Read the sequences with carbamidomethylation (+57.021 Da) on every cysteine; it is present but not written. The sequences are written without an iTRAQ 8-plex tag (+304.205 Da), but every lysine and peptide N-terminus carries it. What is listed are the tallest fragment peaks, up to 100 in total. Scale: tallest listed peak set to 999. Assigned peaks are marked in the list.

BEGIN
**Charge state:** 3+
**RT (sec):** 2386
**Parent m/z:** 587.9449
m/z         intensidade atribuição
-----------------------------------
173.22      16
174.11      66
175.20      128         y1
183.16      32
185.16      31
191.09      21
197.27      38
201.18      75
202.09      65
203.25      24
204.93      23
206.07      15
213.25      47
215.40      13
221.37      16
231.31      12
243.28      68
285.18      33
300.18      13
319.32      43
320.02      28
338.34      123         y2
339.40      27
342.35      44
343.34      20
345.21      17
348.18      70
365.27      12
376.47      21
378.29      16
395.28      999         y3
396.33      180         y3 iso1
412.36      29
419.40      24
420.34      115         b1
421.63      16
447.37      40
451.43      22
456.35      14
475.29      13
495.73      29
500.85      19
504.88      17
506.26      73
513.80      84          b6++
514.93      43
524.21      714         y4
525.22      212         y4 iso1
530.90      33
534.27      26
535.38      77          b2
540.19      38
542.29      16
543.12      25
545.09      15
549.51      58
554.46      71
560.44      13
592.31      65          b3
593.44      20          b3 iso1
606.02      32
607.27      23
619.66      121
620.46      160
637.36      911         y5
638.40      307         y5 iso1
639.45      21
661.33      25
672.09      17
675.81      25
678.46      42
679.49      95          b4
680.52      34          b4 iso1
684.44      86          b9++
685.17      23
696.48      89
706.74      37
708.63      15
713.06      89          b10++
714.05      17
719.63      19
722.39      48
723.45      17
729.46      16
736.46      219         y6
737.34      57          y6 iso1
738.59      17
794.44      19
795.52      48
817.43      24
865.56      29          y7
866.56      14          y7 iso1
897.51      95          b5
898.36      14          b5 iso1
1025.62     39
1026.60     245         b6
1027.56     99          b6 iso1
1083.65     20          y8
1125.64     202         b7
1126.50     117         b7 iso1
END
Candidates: {"DDGSW[+31.9898]EVIEGYR": 0.90}
Modified residues: dioxidation on W5; Formula: C69[13C]7H112N19[15N]O28; Matched intensity: 69%; Bonds covered: 11 of 11; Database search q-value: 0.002; Observed mass: 1760.813 Da; Order taken from the database: none

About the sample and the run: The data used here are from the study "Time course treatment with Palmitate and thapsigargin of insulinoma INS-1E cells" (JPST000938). Organism(s): Rattus rattus. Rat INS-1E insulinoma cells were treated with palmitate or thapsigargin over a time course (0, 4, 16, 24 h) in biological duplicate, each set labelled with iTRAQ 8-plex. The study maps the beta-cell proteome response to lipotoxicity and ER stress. Digestion protease: trypsin. Instrument: LTQ Orbitrap Velos, CID. Fragment masses are of low resolution, good to about 0.5 m/z.